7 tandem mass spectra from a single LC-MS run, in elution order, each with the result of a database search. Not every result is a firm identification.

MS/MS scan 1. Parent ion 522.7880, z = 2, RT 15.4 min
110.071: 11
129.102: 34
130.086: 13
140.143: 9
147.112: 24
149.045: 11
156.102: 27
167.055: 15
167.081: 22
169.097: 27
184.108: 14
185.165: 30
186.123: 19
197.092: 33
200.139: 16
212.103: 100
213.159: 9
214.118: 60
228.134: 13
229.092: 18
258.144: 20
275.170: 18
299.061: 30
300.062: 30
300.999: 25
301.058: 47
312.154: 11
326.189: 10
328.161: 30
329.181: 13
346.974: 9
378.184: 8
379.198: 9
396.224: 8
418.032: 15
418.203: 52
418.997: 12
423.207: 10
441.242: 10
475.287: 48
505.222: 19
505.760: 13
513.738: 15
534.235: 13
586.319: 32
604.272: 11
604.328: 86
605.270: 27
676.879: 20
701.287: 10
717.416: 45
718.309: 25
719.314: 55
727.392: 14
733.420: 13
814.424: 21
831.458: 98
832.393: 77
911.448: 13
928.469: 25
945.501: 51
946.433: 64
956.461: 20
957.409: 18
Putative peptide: VNNLEK[+72.0211]QK
Reliability: very likely, 90%
Error: +0.3 ppm
What each peak is:
147.112	y1 +K
275.170	y2 +Q
475.287	y3 +K[+72.0211]
604.328	y4 +E
717.416	y5 +L
831.458	y6 +N
945.501	y7 +N
214.118	b2 +VN
328.161	b3 +N
441.242	b4 +L
129.102	y1-H2O
130.086	y1-NH3
258.144	y2-NH3
586.319	y4-H2O
814.424	y6-NH3
928.469	y7-NH3
197.092	b2-NH3
186.123	a2

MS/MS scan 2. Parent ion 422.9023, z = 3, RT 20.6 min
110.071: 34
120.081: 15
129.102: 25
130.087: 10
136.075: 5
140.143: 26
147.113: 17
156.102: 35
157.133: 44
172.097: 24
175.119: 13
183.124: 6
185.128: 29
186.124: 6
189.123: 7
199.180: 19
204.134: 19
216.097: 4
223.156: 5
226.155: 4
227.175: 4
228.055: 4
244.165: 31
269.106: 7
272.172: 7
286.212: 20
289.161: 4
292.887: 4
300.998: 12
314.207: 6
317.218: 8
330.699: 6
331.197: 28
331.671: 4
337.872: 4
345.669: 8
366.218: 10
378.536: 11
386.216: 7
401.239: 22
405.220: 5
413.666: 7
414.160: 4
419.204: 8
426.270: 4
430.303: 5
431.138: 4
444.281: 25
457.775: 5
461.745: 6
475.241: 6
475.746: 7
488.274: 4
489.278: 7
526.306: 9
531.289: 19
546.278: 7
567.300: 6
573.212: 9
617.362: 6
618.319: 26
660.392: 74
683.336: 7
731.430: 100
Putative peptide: SQHHK[+72.0211]FLIGK
Reliability: likely, 75%
What each peak is:
147.113	y1 +K
204.134	y2 +G
317.218	y3 +I
430.303	y4 +L
457.775	y7^2 +HK[+72.0211]F
526.306	y8^2 +H
216.097	b2 +SQ
345.669	b5^2 +HHK[+72.0211]
419.204	b6^2 +F
475.746	b7^2 +L
129.102	y1-H2O
130.087	y1-NH3
186.124	y2-H2O
110.071	immonium H
120.081	immonium F

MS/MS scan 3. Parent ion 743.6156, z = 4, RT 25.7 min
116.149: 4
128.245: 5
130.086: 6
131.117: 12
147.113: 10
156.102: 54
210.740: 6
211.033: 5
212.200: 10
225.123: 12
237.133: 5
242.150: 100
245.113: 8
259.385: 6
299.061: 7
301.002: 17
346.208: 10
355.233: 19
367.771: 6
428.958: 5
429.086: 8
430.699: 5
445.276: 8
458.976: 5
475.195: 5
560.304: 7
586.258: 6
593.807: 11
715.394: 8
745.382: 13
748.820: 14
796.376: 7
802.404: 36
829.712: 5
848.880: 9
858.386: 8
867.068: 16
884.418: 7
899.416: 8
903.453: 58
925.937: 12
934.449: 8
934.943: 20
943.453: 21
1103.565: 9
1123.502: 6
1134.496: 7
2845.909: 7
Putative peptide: LHIPNENVHHGNYQNTK[+72.0211]TGGQDVAQK
Reliability: toss-up, 40%
What each peak is:
147.113	y1 +K
346.208	y3 +AQ
445.276	y4 +V
560.304	y5 +D
745.382	y7 +GQ
802.404	y8 +G
903.453	y9 +T
1103.565	y10 +K[+72.0211]
884.418	b15^2
934.943	b16^2 +T
130.086	y1-NH3
593.807	y11-H2O^2
925.937	b16-H2O^2

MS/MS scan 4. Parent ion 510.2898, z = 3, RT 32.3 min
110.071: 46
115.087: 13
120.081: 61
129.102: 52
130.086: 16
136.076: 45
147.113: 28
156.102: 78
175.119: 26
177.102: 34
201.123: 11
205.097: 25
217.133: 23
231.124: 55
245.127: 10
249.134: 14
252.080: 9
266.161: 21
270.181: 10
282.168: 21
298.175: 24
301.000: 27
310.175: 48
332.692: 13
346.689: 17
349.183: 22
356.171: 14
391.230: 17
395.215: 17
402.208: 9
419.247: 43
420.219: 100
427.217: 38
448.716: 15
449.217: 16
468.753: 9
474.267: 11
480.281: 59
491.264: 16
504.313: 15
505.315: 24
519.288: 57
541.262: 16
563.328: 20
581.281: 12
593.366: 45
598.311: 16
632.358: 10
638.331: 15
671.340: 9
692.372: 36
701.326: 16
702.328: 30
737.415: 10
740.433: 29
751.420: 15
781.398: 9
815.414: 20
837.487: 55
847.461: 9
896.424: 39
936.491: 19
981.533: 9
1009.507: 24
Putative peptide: KHPK[+72.0211]EPFIGIYK
Reliability: very likely, 90%
Error: +1.7 ppm
Protein: Cytochrome P450 6k1-like (LOC113203675, A0A6J1S686)
What each peak is:
147.113	y1 +K
310.175	y2 +Y
480.281	y4 +GI
593.366	y5 +I
740.433	y6 +F
837.487	y7 +P
419.247	y7^2
632.358	y10^2 +PK[+72.0211]E
266.161	b2 +KH
563.328	b4 +PK[+72.0211]
282.168	b4^2
692.372	b5 +E
346.689	b5^2
395.215	b6^2 +P
936.491	b7 +F
468.753	b7^2
129.102	y1-H2O
130.086	y1-NH3
249.134	b2-NH3
427.217	int. PK[+72.0211]E
671.340	int. PK[+72.0211]EPF
110.071	immonium H
120.081	immonium F
136.076	immonium Y

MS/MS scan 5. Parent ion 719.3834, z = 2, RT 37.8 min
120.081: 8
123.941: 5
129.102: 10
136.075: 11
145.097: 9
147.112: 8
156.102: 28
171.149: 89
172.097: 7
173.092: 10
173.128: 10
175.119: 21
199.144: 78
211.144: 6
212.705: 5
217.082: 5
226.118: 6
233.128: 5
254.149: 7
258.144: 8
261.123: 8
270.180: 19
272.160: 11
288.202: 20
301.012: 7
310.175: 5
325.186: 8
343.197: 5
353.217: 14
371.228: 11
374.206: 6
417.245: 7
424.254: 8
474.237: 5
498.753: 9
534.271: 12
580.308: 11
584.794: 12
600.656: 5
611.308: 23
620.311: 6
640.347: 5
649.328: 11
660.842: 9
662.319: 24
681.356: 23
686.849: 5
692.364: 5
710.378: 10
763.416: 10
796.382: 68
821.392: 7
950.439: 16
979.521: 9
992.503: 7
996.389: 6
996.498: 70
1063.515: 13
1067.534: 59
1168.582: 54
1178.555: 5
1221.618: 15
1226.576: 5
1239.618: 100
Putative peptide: VVATAK[+72.0211]DTYELR
Reliability: very likely, 90%
Error: +0.8 ppm
What each peak is:
175.119	y1 +R
288.202	y2 +L
417.245	y3 +E
580.308	y4 +Y
681.356	y5 +T
796.382	y6 +D
996.498	y7 +K[+72.0211]
498.753	y7^2
1067.534	y8 +A
534.271	y8^2
1168.582	y9 +T
584.794	y9^2
1239.618	y10 +A
620.311	y10^2
199.144	b2 +VV
270.180	b3 +A
371.228	b4 +T
1221.618	y10-H2O
611.308	y10-H2O^2
660.842	y11-H2O^2
353.217	b4-H2O
424.254	b5-H2O
171.149	a2
710.378	prec-H2O^2
145.097	int. AT-CO
173.092	int. AT
217.082	int. DT
272.160	int. AK[+72.0211]
343.197	int. VATA
136.075	immonium Y

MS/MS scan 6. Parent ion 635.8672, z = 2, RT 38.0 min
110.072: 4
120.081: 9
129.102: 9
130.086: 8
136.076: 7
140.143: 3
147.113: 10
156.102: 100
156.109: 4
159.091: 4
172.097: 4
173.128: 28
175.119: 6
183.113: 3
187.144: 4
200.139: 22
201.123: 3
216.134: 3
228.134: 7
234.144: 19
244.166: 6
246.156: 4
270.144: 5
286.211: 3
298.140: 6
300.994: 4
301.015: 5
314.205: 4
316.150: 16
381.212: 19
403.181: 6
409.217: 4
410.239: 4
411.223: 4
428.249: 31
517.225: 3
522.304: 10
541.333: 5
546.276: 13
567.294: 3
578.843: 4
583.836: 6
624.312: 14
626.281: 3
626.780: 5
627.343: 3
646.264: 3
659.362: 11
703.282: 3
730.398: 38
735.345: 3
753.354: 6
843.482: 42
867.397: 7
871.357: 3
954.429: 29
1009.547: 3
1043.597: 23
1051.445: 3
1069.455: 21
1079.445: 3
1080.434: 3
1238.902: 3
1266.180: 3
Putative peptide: NLK[+72.0211]IALHYAR
Reliability: very likely, 90%
Error: +0.4 ppm
Protein: ATP synthase subunit g, mitochondrial-like (LOC113203678, A0A6J1RZB5)
What each peak is:
175.119	y1 +R
246.156	y2 +A
409.217	y3 +Y
546.276	y4 +H
659.362	y5 +L
730.398	y6 +A
843.482	y7 +I
1043.597	y8 +K[+72.0211]
522.304	y8^2
578.843	y9^2 +L
228.134	b2 +NL
428.249	b3 +K[+72.0211]
541.333	b4 +I
410.239	b3-H2O
411.223	b3-NH3
200.139	a2
110.072	immonium H
136.076	immonium Y

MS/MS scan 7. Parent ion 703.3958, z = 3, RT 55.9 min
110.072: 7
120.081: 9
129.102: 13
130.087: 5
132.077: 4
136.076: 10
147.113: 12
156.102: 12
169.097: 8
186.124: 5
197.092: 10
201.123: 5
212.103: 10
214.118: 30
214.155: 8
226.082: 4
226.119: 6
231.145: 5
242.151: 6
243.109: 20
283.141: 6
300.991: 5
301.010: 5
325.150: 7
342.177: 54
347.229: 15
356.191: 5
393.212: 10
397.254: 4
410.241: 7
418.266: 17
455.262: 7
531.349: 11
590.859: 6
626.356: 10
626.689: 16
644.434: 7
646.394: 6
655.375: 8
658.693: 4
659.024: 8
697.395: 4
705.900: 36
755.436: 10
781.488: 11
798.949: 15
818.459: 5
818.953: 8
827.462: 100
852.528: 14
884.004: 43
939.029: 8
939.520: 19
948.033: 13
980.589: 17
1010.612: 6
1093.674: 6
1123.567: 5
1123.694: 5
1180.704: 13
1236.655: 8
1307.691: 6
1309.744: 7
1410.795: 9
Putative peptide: VNQIGSVTESIQAHLLAK[+72.0211]K
Reliability: very likely, 90%
Error: +0.9 ppm
Protein: Enolase (LOC113211604, A0A482JR79)
What each peak is:
147.113	y1 +K
347.229	y2 +K[+72.0211]
418.266	y3 +A
531.349	y4 +L
644.434	y5 +L
781.488	y6 +H
852.528	y7 +A
980.589	y8 +Q
1093.674	y9 +I
1180.704	y10 +S
590.859	y10^2
1309.744	y11 +E
655.375	y11^2
1410.795	y12 +T
705.900	y12^2
755.436	y13^2 +V
798.949	y14^2 +S
827.462	y15^2 +G
884.004	y16^2 +I
948.033	y17^2 +Q
214.118	b2 +VN
342.177	b3 +Q
455.262	b4 +I
129.102	y1-H2O
130.087	y1-NH3
201.123	y3-NH3^2
818.459	y15-H2O^2
818.953	y15-NH3^2
939.029	y17-H2O^2
939.520	y17-NH3^2
197.092	b2-NH3
325.150	b3-NH3
186.124	a2
697.395	prec-H2O^3
214.155	int. QI-CO
242.151	int. QI
243.109	int. NQ
356.191	int. NQI
110.072	immonium H

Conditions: Species sampled: Frankliniella sp. BIOUG14947-G11. Survey of lysine lactylation across the proteome of the western flower thrips, a vector of plant viruses. Whole thrips proteins were digested and lactylated peptides were enriched with an anti-lactyllysine antibody; there are no experimental groups. The proteins were cleaved with trypsin. Mass spectrometer Q Exactive HF, fragmentation HCD.